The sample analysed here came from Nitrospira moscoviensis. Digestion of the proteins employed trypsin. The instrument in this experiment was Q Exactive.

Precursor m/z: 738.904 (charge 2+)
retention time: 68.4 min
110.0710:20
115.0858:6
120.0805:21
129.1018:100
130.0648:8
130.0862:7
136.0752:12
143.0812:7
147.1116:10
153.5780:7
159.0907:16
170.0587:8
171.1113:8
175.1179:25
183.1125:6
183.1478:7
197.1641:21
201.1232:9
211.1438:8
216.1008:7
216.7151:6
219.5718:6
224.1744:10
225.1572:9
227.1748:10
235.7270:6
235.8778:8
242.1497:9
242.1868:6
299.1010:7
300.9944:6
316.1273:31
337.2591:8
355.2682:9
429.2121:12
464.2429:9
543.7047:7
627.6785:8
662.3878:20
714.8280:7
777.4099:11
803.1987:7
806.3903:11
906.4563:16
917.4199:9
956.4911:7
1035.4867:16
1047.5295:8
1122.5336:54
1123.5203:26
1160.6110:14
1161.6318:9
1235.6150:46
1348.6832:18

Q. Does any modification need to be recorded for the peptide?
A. No modification to report.

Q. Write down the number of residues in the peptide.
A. Number of residues: 12.

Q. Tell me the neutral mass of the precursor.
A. From (m/z − 1.00728) × 2 we get 1475.793 Da.

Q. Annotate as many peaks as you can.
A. 1122.53 is y9, 1235.62 is y10, 175.12 is y1, 120.08 is imm F, 662.39 is y5, 1348.68 is y11, 1035.49 is y8, 906.46 is y7, 777.41 is y6, 224.17 is b2-H2O, 355.27 is b3, 225.16 is b2-NH3, 337.26 is b3-H2O, 242.19 is b2

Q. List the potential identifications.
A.
- KLISEEDLNLFR 0.99
Probable co-eluting peptide: WELLQQVDTSTR, charge 2, m/z 738.37; its peaks: 316.13 is b2, 429.21 is b3, 464.24 is y4, 806.39 is y7, 1047.53 is y9, 1160.61 is y10